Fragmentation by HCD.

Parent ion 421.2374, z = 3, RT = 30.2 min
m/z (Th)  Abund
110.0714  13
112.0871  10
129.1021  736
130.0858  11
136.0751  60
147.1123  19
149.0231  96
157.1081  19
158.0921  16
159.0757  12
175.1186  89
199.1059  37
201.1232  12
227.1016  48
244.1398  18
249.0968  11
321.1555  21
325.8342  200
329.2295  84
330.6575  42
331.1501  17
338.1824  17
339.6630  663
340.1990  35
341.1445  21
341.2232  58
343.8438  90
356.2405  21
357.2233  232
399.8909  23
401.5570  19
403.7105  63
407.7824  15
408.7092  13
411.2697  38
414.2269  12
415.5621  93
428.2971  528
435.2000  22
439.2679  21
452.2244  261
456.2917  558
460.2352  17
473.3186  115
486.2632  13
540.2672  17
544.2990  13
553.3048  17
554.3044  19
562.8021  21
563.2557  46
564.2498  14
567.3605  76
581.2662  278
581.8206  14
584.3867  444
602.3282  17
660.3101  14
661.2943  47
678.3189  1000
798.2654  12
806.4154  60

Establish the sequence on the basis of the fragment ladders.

The precursor appears at m/z 421.2374 with charge 3+; its neutral mass is 1260.690 Da.

y ladder (C-terminus first), start = water + proton (19.018):
y1 175.1186: +156.1008 = R
y2 338.1824: +163.0638 = Y
y3 452.2244: +114.0420 = N
y4 581.2662: +129.0418 = E
y5 678.3189: +97.0527 = P
y6 806.4154: +128.0965 = K
What remains between the final y ion and the whole peptide (MH+)? 455.28 = a gap that this step does not resolve

b series (read from the N-terminus; start 1.007, a proton):
b2 244.1398: +243.1325 = a gap that could be D + K, or R + S
b3 357.2233: +113.0835 = L/I
b4 456.2917: +99.0684 = V
b5 584.3867: +128.0950 = K

What the steps support is [243.1325]LVKPENYR; they leave the rest open. L = Leu or Ile.

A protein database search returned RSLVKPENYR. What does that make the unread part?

The gap of 243.1325 is RS, calculated 243.133.
Its calculated mass is 1260.694 Da, and the precursor gives 1260.690.

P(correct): 99%
Labelled peaks: immonium R-NH3 at 112.0871, immonium Y at 136.0751, y1-H2O at 157.1081, y1-NH3 at 158.0921, y1 at 175.1186, int PE-CO at 199.1059, int SL at 201.1232, int PE at 227.1016, b2 at 244.1398, y2-NH3 at 321.1555, a3 at 329.2295, y5-H2O++ at 330.6575, y5-NH3++ at 331.1501, y2 at 338.1824, y5++ at 339.6630, b3-NH3 at 340.1990, int PEN at 341.1445, b6++ at 341.2232, b3 at 357.2233, y6++ at 403.7105, p-NH3+++ at 415.5621, a4 at 428.2971, y3-NH3 at 435.2000, b4-NH3 at 439.2679, y3 at 452.2244, b4 at 456.2917, b9++ at 544.2990, y9++ at 553.3048, y4-H2O at 563.2557, b5-NH3 at 567.3605, y4 at 581.2662, b5 at 584.3867, y5-H2O at 660.3101, y5-NH3 at 661.2943, y5 at 678.3189, y6 at 806.4154